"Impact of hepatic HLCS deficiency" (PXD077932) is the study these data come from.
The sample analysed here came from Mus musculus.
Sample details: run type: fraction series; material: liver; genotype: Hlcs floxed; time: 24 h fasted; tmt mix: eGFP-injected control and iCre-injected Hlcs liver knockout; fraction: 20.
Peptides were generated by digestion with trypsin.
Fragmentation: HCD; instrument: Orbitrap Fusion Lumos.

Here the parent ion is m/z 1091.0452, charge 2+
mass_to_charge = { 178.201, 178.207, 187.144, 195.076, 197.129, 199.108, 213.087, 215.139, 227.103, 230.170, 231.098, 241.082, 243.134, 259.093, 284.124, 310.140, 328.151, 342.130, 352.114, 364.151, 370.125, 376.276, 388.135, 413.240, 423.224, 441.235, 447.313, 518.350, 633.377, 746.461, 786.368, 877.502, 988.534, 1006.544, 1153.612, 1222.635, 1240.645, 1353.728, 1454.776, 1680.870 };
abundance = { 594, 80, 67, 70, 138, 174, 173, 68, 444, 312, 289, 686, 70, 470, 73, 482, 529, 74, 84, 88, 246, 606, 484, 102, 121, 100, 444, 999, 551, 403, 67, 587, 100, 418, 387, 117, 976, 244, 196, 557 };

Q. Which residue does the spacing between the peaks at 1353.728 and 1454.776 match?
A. Gap 101.048: threonine (T), residue mass 101.048.

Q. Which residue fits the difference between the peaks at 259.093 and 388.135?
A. That is a gap of 129.042, so it matches glutamate (E) (residue mass 129.043).

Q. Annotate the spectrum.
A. 376.276 [y1], 447.313 [y2], 518.350 [y3], 633.377 [y4], 746.461 [y5], 877.502 [y6], 1006.544 [y7], 1153.612 [y8], 1240.645 [y9], 1353.728 [y10], 1454.776 [y11], 1680.870 [y13], 259.093 [b2], 388.135 [b3], 988.534 [y7-H2O], 1222.635 [y9-H2O], 241.082 [b2-H2O], 370.125 [b3-H2O], 231.098 [a2], 187.144 [internal-TI-CO], 197.129 [internal-TI-H2O], 199.108 [internal-PE-CO], 215.139 [internal-TI], 227.103 [internal-PE], 243.134 [internal-EI], 310.140 [internal-PET-H2O], 328.151 [internal-PET], 364.151 [internal-SFE], 441.235 [internal-IPET], 230.170 [cleaved tag]

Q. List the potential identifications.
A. {"EEEIPETISFEMLDAAK(tmt)": "very high"}